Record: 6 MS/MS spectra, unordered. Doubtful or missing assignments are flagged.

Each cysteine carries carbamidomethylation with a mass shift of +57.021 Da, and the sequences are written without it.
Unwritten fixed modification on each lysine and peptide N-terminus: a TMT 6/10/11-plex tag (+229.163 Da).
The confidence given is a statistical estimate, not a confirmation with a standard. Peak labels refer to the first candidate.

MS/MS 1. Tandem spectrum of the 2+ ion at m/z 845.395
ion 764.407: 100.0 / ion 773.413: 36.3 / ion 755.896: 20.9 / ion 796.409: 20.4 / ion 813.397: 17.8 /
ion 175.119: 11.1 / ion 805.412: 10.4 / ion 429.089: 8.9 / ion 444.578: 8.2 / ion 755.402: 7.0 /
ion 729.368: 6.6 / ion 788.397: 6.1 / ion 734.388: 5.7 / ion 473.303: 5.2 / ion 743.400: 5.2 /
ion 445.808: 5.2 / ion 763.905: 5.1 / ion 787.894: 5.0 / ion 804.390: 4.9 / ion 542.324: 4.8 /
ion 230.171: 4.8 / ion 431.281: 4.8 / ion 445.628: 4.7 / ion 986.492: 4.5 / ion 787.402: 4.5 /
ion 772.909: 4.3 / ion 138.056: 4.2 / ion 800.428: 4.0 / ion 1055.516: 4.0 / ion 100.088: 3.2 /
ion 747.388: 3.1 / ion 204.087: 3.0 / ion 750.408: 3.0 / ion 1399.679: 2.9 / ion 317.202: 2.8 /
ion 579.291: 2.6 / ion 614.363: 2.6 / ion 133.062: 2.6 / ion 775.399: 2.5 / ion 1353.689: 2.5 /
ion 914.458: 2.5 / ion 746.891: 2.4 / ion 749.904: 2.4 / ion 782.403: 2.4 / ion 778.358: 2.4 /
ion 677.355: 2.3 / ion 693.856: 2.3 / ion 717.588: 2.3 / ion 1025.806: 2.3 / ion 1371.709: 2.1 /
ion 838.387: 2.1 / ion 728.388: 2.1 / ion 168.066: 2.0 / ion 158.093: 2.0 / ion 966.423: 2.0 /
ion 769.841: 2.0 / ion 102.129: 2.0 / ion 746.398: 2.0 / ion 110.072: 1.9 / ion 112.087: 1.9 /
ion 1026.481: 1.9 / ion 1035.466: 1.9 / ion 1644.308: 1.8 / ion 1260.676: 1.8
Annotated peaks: 112.09 R-NH3 immonium, 158.09 y1-NH3, 175.12 y1, 230.17 whole tag, 317.20 b1, 473.30 b2, 542.32 b3-H3PO4, 579.29 y5, 614.36 y6-CH4SO, 728.39 b5-H3PO4, 743.40 y7-CH4SO, 796.41 precursor-H3PO4^2, 800.43 y8-CH4SO, 813.40 precursor-CH4SO^2, 914.46 b7-H3PO4, 986.49 y10-CH4SO
Putative peptide: SRS[Phospho]GEGEVSGLM[Oxidation]R
Confidence: 0.60
Not ruled out: SRSGEGEVS[Phospho]GLM[Oxidation]R [0.30]

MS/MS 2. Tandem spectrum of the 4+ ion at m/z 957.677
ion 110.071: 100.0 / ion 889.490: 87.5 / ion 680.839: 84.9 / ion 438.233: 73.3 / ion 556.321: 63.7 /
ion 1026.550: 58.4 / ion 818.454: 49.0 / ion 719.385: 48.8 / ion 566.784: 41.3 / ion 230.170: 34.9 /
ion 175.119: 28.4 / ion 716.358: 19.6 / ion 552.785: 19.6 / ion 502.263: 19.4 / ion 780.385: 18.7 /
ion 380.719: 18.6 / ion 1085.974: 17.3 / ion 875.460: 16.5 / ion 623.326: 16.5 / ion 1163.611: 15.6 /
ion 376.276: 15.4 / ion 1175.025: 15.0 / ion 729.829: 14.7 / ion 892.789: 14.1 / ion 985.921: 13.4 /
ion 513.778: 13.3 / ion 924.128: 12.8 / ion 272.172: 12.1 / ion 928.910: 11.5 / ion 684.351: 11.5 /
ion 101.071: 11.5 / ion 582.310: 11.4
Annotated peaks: 101.07 Q immonium, 110.07 H immonium, 175.12 y1, 230.17 whole tag, 380.72 b5-H3PO4^2, 438.23 b6-H3PO4^2, 502.26 b7-H3PO4^2, 513.78 y9^2, 556.32 y5, 566.78 b8-H3PO4^2, 582.31 y10^2, 623.33 b9-H3PO4^2, 680.84 b10-H3PO4^2, 716.36 b11-H3PO4^2, 719.39 y6, 729.83 b10^2, 780.39 b12-H3PO4^2, 818.45 y7, 875.46 b6-H3PO4, 889.49 y8, 985.92 y17^2, 1026.55 y9, 1085.97 y19^2, 1163.61 y10, 1175.03 b19-H3PO4^2
Putative peptide: RGTFS[Phospho]DQELDAQSLDDEDDSMHHAVYPAVNR
Confidence: 0.75
Not ruled out: RGT[Phospho]FSDQELDAQSLDDEDDSMHHAVYPAVNR [0.25]

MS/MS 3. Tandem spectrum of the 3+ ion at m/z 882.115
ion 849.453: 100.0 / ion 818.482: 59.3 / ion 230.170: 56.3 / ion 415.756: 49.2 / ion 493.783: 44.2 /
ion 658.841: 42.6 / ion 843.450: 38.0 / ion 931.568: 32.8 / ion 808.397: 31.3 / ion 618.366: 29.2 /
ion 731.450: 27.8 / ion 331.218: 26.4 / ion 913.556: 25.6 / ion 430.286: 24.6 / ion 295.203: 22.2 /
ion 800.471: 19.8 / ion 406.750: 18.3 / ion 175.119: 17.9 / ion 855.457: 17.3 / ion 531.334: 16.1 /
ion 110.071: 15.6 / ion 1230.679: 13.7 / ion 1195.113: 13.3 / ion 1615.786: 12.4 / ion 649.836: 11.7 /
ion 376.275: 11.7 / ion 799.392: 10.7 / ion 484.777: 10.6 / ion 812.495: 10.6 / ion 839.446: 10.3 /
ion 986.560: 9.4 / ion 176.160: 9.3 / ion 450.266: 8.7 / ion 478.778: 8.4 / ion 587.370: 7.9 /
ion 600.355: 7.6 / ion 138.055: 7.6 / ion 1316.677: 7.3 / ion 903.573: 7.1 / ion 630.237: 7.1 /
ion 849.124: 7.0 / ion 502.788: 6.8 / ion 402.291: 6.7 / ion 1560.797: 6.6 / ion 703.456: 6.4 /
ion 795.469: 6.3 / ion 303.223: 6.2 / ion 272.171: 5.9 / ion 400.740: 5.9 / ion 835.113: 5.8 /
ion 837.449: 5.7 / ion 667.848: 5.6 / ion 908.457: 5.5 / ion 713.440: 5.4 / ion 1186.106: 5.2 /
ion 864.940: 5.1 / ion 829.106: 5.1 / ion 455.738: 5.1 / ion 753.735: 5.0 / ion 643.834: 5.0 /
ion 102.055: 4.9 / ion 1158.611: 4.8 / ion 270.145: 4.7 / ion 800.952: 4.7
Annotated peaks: 175.12 y1, 230.17 whole tag, 295.20 y3^2, 303.22 a1, 331.22 b1, 402.29 a2, 406.75 y6-H3PO4^2, 430.29 b2, 450.27 y7-H3PO4^2, 455.74 y6^2, 493.78 y8-H3PO4^2, 531.33 b3, 600.36 b4-H2O, 618.37 b4, 658.84 y12-H3PO4^2, 703.46 a5, 713.44 b5-H2O, 731.45 b5, 800.47 b6-H2O, 808.40 y15-H3PO4^2, 812.50 y6-H3PO4, 818.48 b6, 849.45 precursor-H3PO4^3, 864.94 y16-H3PO4^2, 903.57 a7, 908.46 y17-H3PO4^2, 913.56 b7-H2O, 931.57 b7, 986.56 y8-H3PO4, 1158.61 y10-H3PO4, 1230.68 b10, 1316.68 y12-H3PO4, 1560.80 b14, 1615.79 y15-H3PO4
Putative peptide: TVTSLSLPSDGTGDSSPGS[Phospho]GKR
Confidence: 0.80
Not ruled out: TVTSLSLPSDGTGDSS[Phospho]PGSGKR [0.20]

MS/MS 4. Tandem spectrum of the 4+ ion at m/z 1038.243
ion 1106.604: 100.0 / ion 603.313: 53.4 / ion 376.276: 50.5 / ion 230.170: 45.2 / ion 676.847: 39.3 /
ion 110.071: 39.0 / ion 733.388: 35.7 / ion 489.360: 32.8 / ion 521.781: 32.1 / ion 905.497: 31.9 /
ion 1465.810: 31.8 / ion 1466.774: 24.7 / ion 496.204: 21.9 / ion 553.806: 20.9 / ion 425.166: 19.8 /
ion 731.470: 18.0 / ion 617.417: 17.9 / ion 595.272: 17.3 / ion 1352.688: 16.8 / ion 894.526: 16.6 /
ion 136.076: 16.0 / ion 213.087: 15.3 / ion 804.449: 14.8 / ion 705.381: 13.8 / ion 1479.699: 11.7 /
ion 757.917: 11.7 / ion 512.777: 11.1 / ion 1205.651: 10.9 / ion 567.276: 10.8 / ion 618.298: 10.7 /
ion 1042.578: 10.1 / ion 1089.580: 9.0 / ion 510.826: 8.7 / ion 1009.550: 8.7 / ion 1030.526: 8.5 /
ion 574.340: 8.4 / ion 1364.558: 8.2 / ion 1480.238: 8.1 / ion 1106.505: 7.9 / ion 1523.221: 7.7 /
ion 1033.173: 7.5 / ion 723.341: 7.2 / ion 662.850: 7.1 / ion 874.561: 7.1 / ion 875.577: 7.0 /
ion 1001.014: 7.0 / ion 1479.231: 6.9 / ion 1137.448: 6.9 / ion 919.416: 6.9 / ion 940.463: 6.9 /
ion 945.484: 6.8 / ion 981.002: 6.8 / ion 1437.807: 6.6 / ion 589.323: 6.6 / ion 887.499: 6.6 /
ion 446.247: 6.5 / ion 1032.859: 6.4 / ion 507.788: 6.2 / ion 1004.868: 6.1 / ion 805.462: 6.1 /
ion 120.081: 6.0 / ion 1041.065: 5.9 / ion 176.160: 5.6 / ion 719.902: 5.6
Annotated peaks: 110.07 H immonium, 120.08 F immonium, 136.08 Y immonium, 213.09 int. PD, 230.17 whole tag, 376.28 y1, 425.17 int. PPDD, 489.36 y2, 496.20 int. PPDDA, 512.78 b8-H2O^2, 521.78 b8^2, 553.81 y7^2, 574.34 b4, 595.27 int. PPDDAV, 603.31 b9^2, 617.42 y3, 676.85 b10^2, 705.38 b5, 733.39 b11^2, 804.45 b6, 894.53 y5, 905.50 b7, 1009.55 y6, 1030.53 b17^2, 1089.58 y7-NH3, 1106.60 y7, 1352.69 b10
Putative peptide: GTSVMVTHYFLPPDDAVQS[Phospho]DDDSGTVPDYNQLK
Confidence: 0.40
Not ruled out: GTSVMVTHYFLPPDDAVQSDDDS[Phospho]GTVPDYNQLK [0.40]; GTSVMVTHYFLPPDDAVQSDDDSGT[Phospho]VPDYNQLK [0.15]

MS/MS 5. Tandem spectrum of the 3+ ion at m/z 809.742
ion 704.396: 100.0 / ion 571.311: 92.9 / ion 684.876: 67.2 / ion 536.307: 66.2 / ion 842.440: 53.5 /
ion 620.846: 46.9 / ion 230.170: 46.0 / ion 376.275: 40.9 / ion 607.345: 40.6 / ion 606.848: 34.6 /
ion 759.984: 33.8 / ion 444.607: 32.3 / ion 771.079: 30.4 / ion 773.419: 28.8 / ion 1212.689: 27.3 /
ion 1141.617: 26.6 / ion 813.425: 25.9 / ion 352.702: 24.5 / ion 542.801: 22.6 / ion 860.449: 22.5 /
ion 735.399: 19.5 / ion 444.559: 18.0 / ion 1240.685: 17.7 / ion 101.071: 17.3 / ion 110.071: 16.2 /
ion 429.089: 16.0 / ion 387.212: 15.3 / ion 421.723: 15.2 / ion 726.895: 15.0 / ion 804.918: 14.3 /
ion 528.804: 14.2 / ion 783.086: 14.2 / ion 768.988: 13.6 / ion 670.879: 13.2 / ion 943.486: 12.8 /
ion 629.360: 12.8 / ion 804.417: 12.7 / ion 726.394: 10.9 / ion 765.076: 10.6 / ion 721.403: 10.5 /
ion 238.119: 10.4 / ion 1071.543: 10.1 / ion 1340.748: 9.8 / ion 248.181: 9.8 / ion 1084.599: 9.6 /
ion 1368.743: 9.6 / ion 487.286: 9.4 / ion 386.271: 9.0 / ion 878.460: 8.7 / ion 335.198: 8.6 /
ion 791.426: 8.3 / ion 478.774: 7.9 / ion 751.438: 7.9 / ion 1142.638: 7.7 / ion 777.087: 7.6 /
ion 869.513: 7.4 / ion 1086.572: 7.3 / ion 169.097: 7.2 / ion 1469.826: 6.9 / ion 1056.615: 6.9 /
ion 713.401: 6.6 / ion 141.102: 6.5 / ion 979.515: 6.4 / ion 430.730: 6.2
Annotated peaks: 101.07 Q immonium, 141.10 int. PA-CO, 169.10 int. PA, 230.17 whole tag, 335.20 b4^2, 352.70 y4^2, 376.28 y1, 386.27 b1, 387.21 y5-H3PO4^2, 430.73 y6-H3PO4^2, 478.77 b7^2, 536.31 y2, 542.80 b8^2, 571.31 b9^2, 607.35 y3, 620.85 b10^2, 684.88 b11^2, 704.40 y4, 726.39 b12-H2O^2, 726.90 b12-H2O^2 13C, 735.40 b12^2, 773.42 y5-H3PO4, 777.09 precursor-H3PO4^3, 813.43 b14-H3PO4^2, 860.45 y6-H3PO4, 1084.60 b8, 1141.62 b9, 1212.69 a10, 1240.69 b10, 1340.75 a11, 1368.74 b11
Putative peptide: RGPEVTSQGVQTSS[Phospho]PACK
Confidence: 0.70
Not ruled out: RGPEVTSQGVQTS[Phospho]SPACK [0.15]; RGPEVTSQGVQT[Phospho]SSPACK [0.15]

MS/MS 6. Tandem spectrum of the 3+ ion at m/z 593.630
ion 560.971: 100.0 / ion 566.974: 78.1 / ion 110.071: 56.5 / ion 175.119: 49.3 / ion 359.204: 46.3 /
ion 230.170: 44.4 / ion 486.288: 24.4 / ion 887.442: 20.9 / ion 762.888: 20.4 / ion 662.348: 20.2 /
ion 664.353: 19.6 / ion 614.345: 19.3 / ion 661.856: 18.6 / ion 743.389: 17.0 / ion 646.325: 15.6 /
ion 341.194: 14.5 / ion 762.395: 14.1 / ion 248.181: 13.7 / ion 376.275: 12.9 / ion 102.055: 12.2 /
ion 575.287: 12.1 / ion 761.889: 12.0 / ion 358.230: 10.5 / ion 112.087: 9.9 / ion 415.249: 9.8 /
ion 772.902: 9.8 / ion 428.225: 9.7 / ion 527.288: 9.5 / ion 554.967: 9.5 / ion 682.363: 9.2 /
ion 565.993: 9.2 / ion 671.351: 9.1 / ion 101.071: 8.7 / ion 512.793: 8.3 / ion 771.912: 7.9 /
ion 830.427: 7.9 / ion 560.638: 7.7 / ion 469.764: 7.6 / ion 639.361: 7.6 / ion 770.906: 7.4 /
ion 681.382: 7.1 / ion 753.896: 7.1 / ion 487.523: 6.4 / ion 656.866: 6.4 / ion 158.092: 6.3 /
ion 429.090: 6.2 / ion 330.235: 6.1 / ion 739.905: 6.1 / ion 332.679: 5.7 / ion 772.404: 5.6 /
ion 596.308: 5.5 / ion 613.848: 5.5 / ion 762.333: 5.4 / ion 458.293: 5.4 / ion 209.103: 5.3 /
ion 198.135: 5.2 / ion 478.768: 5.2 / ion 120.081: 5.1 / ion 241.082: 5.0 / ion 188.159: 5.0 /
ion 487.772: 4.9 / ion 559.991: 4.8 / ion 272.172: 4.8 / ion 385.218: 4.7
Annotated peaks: 101.07 Q immonium, 102.06 E immonium, 112.09 R-NH3 immonium, 158.09 y1-NH3, 175.12 y1, 230.17 whole tag, 330.24 a1, 341.19 y3-H2O, 358.23 b1, 359.20 y3, 415.25 b2, 428.23 y4-H3PO4, 458.29 a3, 469.76 y9-H3PO4^2, 486.29 b3, 560.97 precursor-H3PO4^3, 614.35 b4, 661.86 b11-H3PO4^2, 662.35 y13-H3PO4^2, 681.38 y6-H3PO4, 743.39 b5, 753.90 b13-H3PO4^2, 762.33 y6-NH3, 830.43 b6, 887.44 b7
Putative peptide: QGAQESGLPRS[Phospho]PSR
Confidence: 0.98
Calculated mass: 1777.8675 Da
Share of listed intensity explained: 52%

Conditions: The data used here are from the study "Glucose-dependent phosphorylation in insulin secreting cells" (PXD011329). The sample comes from Rattus norvegicus. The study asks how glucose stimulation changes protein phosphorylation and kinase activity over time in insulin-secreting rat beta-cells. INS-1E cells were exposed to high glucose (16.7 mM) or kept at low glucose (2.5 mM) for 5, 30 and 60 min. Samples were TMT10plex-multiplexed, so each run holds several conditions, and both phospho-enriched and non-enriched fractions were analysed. Proteolysis was carried out with trypsin. MS instrument: LTQ Orbitrap Elite.